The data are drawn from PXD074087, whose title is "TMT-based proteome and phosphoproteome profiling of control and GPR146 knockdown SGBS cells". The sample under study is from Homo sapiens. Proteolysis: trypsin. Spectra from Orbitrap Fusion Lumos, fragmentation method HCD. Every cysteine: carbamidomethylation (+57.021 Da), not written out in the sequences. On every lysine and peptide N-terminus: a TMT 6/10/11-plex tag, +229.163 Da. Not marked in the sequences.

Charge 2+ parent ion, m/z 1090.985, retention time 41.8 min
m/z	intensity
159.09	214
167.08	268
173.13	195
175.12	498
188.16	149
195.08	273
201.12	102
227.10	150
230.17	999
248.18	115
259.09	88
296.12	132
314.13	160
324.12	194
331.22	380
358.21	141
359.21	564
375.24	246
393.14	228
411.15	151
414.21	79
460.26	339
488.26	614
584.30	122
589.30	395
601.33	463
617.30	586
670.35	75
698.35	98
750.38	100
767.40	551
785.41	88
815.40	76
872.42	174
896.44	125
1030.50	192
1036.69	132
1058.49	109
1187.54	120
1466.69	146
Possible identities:
  EEEPTGWEEPS(ph)PESIR, probability 0.99
Formula: C88[13C]4H139N21[15N]O37P
Intensity explained: 78%
Bonds covered: 9 of 15
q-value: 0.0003
Source protein: Trinucleotide repeat-containing gene 6A protein (TNRC6A, Q8NDV7)
Location: 981-996
Neutral mass: 2179.955 Da
Order not shown by the fragments: P4-T5, W7-E8, E9-S11, P12-E13, S14-I15
Assignments: 175.12 y1 | 375.24 y3 | 601.33 y5 | 359.21 b1 | 488.26 b2 | 617.30 b3 | 815.40 b5 | 872.42 b6 | 1187.54 b8 | 358.21 y3-NH3 | 584.30 y5-NH3 | 670.35 y6-H3PO4 | 767.40 y7-H3PO4 | 896.44 y8-H3PO4 | 1466.69 y13-H3PO4 | 331.22 a1 | 460.26 a2 | 589.30 a3 | 173.13 internal-SI-CO | 201.12 internal-SI | 227.10 internal-EP | 259.09 internal-EE | 296.12 internal-PES-H2O | 314.13 internal-PES | 159.09 Imm-W | 230.17 intact tag